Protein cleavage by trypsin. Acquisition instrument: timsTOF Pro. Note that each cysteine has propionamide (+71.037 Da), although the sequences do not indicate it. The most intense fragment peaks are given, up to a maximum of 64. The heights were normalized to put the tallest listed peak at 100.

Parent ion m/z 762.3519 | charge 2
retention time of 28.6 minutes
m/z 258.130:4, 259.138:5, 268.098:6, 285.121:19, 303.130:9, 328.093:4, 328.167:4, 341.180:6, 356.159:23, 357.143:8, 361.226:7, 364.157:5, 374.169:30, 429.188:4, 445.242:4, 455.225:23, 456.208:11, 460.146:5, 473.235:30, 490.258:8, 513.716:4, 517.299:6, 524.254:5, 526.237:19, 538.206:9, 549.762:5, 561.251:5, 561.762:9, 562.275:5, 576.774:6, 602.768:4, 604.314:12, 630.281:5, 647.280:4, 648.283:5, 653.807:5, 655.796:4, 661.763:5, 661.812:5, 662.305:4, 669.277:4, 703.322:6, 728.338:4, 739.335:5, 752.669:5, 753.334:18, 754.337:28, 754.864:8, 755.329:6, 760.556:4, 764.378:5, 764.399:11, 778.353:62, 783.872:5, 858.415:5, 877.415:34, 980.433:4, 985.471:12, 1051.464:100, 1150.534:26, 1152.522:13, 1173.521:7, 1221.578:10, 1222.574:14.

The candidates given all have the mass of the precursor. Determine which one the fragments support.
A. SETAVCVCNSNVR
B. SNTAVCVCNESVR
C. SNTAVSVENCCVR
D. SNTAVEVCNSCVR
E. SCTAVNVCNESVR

B; SNTAVCVCNESVR.

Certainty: 99%
Peak assignments:
ion	m/z
b3-H2O	285.121
b3	303.130
b4-H2O	356.159
b4-NH3	357.143
b4	374.169
a5	445.242
b5-H2O	455.225
b5-NH3	456.208
b5	473.235
y4	490.258
y8^2	526.237
y10-NH3^2	602.768
b6	647.280
y11^2	661.812
b7-H2O	728.338
y6	778.353
y7	877.415
y8	1051.464
y9	1150.534
y10	1221.578
y10 M+1	1222.574